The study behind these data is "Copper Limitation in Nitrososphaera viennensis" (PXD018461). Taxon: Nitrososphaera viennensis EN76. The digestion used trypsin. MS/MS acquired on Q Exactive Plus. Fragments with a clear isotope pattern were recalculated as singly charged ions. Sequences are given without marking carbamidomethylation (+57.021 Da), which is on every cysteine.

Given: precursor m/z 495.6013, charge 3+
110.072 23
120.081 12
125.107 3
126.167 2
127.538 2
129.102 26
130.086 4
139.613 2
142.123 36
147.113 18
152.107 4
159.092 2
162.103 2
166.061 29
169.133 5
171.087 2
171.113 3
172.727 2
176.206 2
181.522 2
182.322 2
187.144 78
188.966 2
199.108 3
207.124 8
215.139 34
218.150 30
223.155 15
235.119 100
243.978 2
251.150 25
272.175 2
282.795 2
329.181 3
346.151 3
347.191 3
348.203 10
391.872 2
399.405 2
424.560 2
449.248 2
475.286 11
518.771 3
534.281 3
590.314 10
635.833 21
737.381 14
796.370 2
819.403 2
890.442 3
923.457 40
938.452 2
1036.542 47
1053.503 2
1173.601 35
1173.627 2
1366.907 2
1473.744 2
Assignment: ITPHLWFDKEAK (prob. 0.99)
Calculated mass: 1483.7823 Da | Intensity explained: 83% | Cleavages seen: 10 of 11 | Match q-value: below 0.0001 | From protein: 3-demethylubiquinone-9 3-methyltransferase (NVIE_028870, A0A060HVT4) | Position in protein: 9-20 | Organism: Nitrososphaera viennensis | Order not fixed by the main ion series: I1-T2
Peak assignments: immonium H 110.072; immonium F 120.081; y1-H2O 129.102; y1-NH3 130.086; y1 147.113; immonium W 159.092; int(TP-CO) 171.113; a2 187.144; int(TP) 199.108; int(PH-CO) 207.124; b2 215.139; y2 218.150; int(HL-CO) 223.155; int(PH) 235.119; int(HL) 251.150; y3-H2O 329.181; y3 347.191; int(PHL) 348.203; y9+++ 391.872; b4 449.248; y4 475.286; y8++ 518.771; int(PHLW) 534.281; y5 590.314; y10++ 635.833; y6 737.381; int(PHLWFD) 796.370; y7 923.457; y8 1036.542; y9 1173.601